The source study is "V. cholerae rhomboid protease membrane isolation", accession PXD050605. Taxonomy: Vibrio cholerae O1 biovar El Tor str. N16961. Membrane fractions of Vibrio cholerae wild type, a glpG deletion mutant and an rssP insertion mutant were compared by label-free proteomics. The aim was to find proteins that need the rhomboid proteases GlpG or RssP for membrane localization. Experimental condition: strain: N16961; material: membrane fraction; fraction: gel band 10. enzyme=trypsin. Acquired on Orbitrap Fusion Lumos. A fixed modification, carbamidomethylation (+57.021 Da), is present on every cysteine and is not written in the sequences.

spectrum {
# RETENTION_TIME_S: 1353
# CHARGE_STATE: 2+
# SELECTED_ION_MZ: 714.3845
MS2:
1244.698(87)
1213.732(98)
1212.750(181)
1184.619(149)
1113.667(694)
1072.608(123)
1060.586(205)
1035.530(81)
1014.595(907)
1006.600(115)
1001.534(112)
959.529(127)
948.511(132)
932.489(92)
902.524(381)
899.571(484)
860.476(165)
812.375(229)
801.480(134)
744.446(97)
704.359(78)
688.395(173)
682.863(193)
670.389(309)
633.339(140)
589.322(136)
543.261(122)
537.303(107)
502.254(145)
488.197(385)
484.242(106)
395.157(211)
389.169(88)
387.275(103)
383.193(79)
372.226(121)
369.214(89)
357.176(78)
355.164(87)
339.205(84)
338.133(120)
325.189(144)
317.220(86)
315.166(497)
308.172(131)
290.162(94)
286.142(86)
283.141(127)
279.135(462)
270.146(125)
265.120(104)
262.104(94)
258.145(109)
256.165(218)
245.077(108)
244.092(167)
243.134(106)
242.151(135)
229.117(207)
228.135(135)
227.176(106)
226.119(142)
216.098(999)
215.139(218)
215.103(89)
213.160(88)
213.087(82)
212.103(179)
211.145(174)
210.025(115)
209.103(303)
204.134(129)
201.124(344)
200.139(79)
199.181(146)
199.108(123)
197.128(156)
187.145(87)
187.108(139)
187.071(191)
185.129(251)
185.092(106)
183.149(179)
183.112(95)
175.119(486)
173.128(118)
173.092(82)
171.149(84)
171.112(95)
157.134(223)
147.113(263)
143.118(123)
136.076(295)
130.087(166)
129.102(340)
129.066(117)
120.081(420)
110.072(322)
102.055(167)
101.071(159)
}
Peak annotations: y1 +K (147.113), y5 (589.322), y6 +V (688.395), y7 +L (801.480), y8 +T (902.524), y10 +GL (1072.608), y1-H2O (129.102), y1-NH3 (130.087), y2-H2O (258.145), y6-H2O (670.389), b3-H2O (338.133), b4-H2O (395.157), a1 (102.055), a2 (199.108)
Top candidate: EPEGLTLVLEAEK
ID confidence: high
Other contenders: none close
Theoretical neutral mass: 1426.7555 Da
Intensity explained: 15%
Taxon: Vibrio cholerae
Measured neutral mass: 1426.754 Da
Probable co-eluting peptide: HAVIALTAIYGIGK, 2+, precursor 713.92. Ions: y2 (204.134), b2 (209.103), b3 (308.172), y3 (317.220), y5 (537.303), y10 (1006.600)